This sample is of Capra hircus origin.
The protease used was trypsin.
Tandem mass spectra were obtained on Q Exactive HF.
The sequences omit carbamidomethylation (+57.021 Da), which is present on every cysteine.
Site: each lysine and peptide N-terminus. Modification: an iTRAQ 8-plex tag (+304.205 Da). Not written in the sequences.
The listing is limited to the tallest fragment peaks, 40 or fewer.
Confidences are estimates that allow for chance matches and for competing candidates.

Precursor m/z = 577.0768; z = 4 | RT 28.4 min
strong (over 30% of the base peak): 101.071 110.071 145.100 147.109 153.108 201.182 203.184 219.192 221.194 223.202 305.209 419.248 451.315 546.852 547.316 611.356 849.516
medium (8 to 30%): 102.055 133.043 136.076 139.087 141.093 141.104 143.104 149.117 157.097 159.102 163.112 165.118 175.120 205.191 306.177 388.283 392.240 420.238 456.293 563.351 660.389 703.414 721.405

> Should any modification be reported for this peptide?
Negative.

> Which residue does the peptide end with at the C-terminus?
Residue: lysine (K).

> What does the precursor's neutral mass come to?
2304.278 Da, from (m/z − 1.00728) × 4.

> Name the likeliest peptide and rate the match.
NQLKETTEAACK
Confidence in the match: 99%
Not ruled out: -

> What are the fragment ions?
mz,ion
451.315,y1 +K
611.356,y2 +C
306.177,y2++
419.248,b1 +N
547.316,b2 +Q
660.389,b3 +L
546.852,b4++ +K
703.414,b7-H2O++
101.071,imm. Q
102.055,imm. E
133.043,imm. C(cam)
305.209,intact tag

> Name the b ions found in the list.
b1, b2, b3 and b4.

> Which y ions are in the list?
y1 and y2.

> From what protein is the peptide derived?
Glutathione S-transferase kappa 1 (TMEM139, A0A8C2NEZ5), residues 197 to 208; number of other genes with the same peptide: 1.

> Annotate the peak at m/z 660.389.
The annotation at m/z 660.389 is b3, which stands for the first 3 residues (NQL), charge 1+.